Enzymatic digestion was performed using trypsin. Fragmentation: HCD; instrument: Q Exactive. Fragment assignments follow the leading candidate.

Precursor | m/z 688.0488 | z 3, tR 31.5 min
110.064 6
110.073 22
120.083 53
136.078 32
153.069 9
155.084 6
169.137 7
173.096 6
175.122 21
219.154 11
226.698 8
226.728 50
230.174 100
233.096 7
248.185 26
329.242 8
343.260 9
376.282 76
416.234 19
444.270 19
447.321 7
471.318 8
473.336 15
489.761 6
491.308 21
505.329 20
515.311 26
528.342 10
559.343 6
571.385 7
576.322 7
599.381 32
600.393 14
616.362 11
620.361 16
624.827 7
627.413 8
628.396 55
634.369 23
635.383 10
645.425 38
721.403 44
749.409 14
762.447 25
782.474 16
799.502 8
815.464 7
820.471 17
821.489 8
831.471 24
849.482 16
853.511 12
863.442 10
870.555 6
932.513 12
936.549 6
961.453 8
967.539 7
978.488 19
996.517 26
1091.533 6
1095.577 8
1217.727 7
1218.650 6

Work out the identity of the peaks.
ion	m/z
y1	376.282
y2	491.308
y3	620.361
y4	721.403
y5	820.471
y6	967.539
b1	343.260
b2	471.318
b3	528.342
b4	599.381
b5	762.447
b6	849.482
b7	996.517
b8	1095.577
b6-H2O	831.471
b7-CH4SO	932.513
a4	571.385
a6	821.489
imm F	120.083
imm Y	136.078
tag ion	230.174
b4 13C	600.393

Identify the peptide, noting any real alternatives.
[TMT6plex]-LQGAYSM[Oxidation]VFVTEDK[TMT6plex] (very high, 99%)

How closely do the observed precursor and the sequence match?
The theoretical m/z is 688.0359, which gives an error of +18.8 ppm.

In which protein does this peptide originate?
Amidophosphoribosyltransferase 1, chloroplastic (ASE1, Q9SI61), residues 244 to 257 (not unique: other genes encoding it, 4).